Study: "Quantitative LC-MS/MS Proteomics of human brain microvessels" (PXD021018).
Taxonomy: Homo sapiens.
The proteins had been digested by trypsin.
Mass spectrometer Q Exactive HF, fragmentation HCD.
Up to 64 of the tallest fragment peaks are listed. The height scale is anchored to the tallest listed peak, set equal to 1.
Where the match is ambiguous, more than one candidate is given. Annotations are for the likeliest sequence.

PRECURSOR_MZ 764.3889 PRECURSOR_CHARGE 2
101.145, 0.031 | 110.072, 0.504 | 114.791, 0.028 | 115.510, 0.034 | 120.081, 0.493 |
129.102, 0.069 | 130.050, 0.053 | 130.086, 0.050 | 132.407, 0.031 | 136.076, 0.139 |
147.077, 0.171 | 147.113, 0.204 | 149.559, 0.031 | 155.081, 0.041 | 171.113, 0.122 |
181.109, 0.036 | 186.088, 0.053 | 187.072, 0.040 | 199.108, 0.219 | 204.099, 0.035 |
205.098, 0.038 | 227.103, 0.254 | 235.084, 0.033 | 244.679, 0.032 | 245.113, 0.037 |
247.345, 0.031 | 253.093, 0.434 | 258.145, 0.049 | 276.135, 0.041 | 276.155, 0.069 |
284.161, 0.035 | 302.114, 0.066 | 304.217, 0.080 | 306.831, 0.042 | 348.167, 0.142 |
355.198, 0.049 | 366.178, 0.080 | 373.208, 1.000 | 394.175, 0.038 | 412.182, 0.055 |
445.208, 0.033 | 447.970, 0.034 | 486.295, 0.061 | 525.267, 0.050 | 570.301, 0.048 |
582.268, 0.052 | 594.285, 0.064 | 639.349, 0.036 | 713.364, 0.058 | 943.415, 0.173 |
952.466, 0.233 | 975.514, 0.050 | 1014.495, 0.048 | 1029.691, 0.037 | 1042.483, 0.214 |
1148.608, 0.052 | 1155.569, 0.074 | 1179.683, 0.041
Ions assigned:
y_3	373.208
imm(H)	110.072
imm(F)	120.081
b_2	253.093
int(PE)	227.103
int(PE-CO)	199.108
b_9	1042.483
y_1	147.113
b_8	943.415
b_3-H2O	348.167
b_3	366.178
b_10	1155.569
y_2	276.155
y_1-H2O	129.102
y_4	486.295
b_6	713.364
b_5-H2O	582.268
y_1-NH3	130.086
y_2-H2O	258.145
y_3-H2O	355.198
a_9	1014.495
b_2-H2O	235.084
Proposed peptide: HDLSFLDDVIPEK
Probability correct: 99%
Molecular formula: C69H106N16O23 | Calculated mass: 1526.7617 Da | Error: +1.0 ppm | Backbone bonds with an ion: 8 of 12 | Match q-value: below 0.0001 | Organism: Homo sapiens | Measured neutral mass: 1526.763 Da | Cleavage: one end was not made by the enzyme | Residues the ladder does not order: H1-D2, S4-L6